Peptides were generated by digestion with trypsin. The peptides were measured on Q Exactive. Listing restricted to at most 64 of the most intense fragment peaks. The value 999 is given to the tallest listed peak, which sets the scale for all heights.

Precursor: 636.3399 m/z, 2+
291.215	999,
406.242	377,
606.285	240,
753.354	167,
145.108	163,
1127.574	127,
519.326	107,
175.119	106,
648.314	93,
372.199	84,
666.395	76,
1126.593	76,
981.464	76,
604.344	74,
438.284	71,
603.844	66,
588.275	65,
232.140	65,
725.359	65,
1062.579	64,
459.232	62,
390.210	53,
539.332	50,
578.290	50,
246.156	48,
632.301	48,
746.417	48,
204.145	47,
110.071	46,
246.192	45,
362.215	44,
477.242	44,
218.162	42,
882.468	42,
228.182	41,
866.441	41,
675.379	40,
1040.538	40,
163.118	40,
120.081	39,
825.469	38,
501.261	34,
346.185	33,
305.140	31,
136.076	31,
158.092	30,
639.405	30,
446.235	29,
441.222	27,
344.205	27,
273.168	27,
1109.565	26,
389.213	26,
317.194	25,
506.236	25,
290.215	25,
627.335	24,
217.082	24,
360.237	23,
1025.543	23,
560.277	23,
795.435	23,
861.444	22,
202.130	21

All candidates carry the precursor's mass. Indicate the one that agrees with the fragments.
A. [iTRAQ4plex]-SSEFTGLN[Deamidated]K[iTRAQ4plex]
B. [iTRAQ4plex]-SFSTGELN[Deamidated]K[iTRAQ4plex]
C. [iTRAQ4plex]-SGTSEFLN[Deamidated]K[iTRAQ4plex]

Option C. Count of matched b and y ions: 8 for A, 8 for B and 14 for C.

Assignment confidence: 0.99
Identified fragments: 120.081 F immonium; 145.108 cleaved tag; 204.145 a1; 217.082 internal SE; 232.140 b1; 291.215 y1; 362.215 a3; 372.199 b3-H2O; 389.213 y2-NH3; 390.210 b3; 406.242 y2; 459.232 b4-H2O; 477.242 b4; 519.326 y3; 578.290 a5; 588.275 b5-H2O; 606.285 b5; 627.335 precursor-H2O^2; 666.395 y4; 725.359 a6; 753.354 b6; 795.435 y5; 866.441 b7; 882.468 y6; 981.464 b8; 1040.538 y8